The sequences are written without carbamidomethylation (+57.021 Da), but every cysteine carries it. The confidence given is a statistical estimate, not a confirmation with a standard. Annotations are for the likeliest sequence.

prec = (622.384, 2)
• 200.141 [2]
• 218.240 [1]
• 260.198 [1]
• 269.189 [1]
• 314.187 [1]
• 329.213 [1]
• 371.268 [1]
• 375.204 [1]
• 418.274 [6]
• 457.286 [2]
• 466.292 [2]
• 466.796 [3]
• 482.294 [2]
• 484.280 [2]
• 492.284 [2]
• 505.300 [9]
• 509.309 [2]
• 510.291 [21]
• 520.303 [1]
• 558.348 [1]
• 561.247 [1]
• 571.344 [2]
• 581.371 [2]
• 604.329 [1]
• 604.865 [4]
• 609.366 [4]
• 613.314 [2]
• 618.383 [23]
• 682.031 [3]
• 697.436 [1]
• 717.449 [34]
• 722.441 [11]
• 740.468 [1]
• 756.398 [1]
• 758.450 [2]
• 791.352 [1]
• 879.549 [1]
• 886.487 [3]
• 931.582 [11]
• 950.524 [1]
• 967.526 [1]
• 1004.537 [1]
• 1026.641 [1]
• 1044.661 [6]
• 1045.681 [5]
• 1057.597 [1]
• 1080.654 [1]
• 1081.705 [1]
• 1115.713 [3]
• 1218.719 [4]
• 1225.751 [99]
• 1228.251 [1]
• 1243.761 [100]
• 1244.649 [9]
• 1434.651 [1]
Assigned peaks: 260.198: y2, 418.274: y4, 505.300: y5, 618.383: y6, 717.449: y7, 931.582: y8, 466.292: y8++, 1044.661: y9, 1115.713: y10, 558.348: y10++, 457.286: y8-H2O++, 1026.641: y9-H2O, 509.309: b4-H2O, 510.291: b4-NH3, 609.366: b5-NH3, 722.441: b6-NH3, 484.280: b9-NH3++, 1243.761: prec, 466.796: y8++ 13C
Candidate peptides:
- QALK(+86.04)VLSGTLK, very likely, 90%
Elemental formula: C56H102N14O17
Monoisotopic mass: 1242.7547 Da
Matched intensity: 59%
Bond coverage: 8 of 10
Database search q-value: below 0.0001
From protein: Ethylmalonyl-CoA decarboxylase (Echdc1, Q9D9V3)
Observed mass: 1242.753 Da
Residues whose order the peaks leave open: G8-T9, L10-K11

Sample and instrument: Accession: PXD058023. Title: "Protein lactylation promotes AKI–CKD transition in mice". Sampled organism(s): Mus musculus. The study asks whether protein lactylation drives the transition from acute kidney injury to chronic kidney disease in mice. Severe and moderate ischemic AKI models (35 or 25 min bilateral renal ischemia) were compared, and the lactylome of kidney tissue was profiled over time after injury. Sample details: material: kidney. Digestion of the proteins employed trypsin. The measurements were made on timsTOF Pro. Note that fragments of known charge are reported as if singly charged.